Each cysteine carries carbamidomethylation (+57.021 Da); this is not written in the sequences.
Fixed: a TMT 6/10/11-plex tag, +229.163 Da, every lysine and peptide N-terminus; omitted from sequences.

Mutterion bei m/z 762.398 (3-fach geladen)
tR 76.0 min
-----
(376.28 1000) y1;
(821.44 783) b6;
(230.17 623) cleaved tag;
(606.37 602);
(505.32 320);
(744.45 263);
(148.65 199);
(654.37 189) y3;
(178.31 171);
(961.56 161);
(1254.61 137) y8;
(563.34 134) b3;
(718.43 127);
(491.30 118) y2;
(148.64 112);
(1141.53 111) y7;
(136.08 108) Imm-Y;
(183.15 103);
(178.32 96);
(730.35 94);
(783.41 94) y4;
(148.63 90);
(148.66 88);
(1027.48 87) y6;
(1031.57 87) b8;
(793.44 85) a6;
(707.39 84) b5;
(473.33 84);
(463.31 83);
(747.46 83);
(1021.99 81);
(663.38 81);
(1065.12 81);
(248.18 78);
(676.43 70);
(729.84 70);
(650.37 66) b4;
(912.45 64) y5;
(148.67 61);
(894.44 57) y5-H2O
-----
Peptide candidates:
* AYVSGNPILNDEEYDK (confident)
Mods: only the fixed ones
Formula: C96[13C]8H159N21[15N]2O34
Theoretical neutral mass: 2284.1629 Da
Intensity explained: 54%
Backbone bonds with an ion: 12 of 15
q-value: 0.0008

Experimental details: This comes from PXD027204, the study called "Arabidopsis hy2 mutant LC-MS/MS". Organism of origin: Arabidopsis thaliana. Conditions of this sample: strain: Col-4; material: seedlings; genotype: wild type; medium: half-strength Murashige and Skoog, 1% sucrose, agar; fraction: 5. Proteolysis was carried out with trypsin. Spectra were acquired by HCD fragmentation; the instrument was Orbitrap Fusion Lumos.